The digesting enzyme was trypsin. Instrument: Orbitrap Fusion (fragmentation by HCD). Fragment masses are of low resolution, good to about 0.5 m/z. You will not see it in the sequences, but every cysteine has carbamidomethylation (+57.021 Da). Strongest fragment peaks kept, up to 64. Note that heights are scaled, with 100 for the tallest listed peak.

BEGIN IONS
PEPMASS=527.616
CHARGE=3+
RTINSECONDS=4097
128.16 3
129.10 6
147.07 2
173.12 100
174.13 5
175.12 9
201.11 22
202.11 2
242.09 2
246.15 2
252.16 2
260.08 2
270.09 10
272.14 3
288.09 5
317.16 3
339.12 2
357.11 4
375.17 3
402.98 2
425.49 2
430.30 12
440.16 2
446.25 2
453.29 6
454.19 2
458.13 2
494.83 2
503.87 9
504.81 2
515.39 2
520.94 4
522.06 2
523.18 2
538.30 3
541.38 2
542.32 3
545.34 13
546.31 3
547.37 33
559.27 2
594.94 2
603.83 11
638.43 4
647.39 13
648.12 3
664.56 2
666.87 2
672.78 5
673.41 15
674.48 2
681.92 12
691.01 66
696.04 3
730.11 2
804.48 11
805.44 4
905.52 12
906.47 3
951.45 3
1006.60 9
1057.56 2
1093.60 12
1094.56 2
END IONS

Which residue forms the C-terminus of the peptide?
R (arginine).

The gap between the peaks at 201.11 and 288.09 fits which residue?
With a residue mass of 87.03, serine (S) matches the gap of 86.98.

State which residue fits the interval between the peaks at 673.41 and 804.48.
The gap amounts to 131.07; the matching residue is methionine (M) at residue mass 131.04.

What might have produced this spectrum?
SLSSISTTMKDLAAR (prob. 0.99)

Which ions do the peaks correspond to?
173.12 (a2) | 691.01 (y13++) | 547.37 (y10++) | 201.11 (b2) | 673.41 (y6) | 647.39 (y12++) | 545.34 (y5) | 1093.60 (y10) | 430.30 (y4) | 905.52 (y8) | 681.92 (y13-H2O++) | 603.83 (y11++) | 804.48 (y7) | 270.09 (b3-H2O) | 175.12 (y1) | 503.87 (y9++) | 1006.60 (y9) | 453.29 (y8++) | 288.09 (b3) | 805.44 (y7 M+1) | 638.43 (y12-H2O++) | 357.11 (b4-H2O) | 538.30 (y10-H2O++) | 317.16 (y3) | 375.17 (b4) | 906.47 (y8 M+1) | 546.31 (y5 M+1) | 246.15 (y2) | 1094.56 (y10 M+1) | 594.94 (y11-H2O++) | 674.48 (y6 M+1)

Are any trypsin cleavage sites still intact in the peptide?
Yes: after K10 (1 in all).

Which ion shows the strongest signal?
The signal at m/z 173.12 corresponds to a2, namely the first 2 residues (SL), charge 1+, minus CO.

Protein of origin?
Acetyltransferase component of pyruvate dehydrogenase complex (HKX05_07760, A0A7Y7UP57, Sphingomonas sanguinis), residues 334 to 348.